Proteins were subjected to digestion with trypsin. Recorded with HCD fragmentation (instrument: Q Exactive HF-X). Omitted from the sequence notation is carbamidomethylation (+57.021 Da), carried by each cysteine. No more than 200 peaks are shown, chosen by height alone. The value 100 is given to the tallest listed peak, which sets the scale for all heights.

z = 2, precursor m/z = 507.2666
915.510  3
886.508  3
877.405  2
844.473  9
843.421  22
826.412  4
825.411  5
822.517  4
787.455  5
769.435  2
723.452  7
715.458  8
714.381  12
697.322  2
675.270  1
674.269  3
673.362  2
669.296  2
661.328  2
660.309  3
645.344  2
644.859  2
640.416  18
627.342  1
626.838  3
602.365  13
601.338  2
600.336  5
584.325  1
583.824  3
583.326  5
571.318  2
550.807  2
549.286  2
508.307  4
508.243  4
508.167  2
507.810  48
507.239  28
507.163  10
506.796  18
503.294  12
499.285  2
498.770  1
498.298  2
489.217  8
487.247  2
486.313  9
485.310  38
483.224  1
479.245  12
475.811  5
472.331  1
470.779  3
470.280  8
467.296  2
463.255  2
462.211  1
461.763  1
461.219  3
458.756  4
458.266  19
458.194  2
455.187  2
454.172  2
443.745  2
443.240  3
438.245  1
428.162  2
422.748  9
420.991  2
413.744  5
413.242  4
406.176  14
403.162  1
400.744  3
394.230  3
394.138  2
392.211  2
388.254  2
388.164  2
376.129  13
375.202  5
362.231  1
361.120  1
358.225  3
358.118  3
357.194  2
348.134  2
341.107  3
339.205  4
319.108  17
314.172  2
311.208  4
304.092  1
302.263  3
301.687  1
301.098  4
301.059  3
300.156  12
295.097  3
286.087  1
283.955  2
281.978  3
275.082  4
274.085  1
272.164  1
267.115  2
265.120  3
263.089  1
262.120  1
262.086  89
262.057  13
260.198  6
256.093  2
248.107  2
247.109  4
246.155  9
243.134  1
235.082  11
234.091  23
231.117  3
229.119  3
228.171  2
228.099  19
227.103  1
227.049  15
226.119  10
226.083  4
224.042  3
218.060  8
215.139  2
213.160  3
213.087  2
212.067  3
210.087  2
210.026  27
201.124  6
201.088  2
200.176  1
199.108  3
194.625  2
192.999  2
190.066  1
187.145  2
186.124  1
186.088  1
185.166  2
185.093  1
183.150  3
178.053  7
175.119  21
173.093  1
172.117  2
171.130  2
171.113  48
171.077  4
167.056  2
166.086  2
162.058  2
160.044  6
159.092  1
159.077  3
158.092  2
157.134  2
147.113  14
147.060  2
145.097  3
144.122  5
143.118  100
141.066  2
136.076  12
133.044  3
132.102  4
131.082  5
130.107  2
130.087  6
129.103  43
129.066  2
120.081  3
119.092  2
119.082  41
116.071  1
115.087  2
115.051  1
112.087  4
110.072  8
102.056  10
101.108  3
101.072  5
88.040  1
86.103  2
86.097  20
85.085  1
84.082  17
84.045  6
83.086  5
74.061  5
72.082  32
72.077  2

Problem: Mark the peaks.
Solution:
- 147.113: y1 +K
- 260.198: y2 +L
- 388.254: y3 +Q
- 485.310: y4 +P
- 600.336: y5 +D
- 714.381: y6 +N
- 843.421: y7 +E
- 171.113: b2 +AV
- 300.156: b3 +E
- 129.103: y1-H2O
- 130.087: y1-NH3
- 467.296: y4-H2O
- 825.411: y7-H2O
- 143.118: a2
- 272.164: a3
- 339.205: internal PQL
- 455.187: internal NDPQ
- 72.082: imm. V
- 84.045: imm. E-H2O
- 84.082: imm. K-NH3
- 86.097: imm. L/I
- 88.040: imm. D
- 101.072: imm. Q
- 101.108: imm. K
- 102.056: imm. E
- 85.085: imm. K-NH3 isotope
- 130.107: y1-H2O isotope
- 144.122: a2 isotope
- 172.117: b2 isotope
- 486.313: y4 isotope
- 601.338: y5 isotope
- 826.412: y7-H2O isotope

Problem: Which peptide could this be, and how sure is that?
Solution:
#1 AVENDPQLK - 99%

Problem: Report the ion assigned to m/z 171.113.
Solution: m/z 171.113 is labelled b2, which refers to the first 2 residues (AV), charge 1+.

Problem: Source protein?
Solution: Uncharacterized protein (Esi_0079_0022, D7G6Q8), residues 129 to 137.

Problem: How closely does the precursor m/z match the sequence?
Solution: Calculation gives m/z 507.2667, hence an error of -0.3 ppm.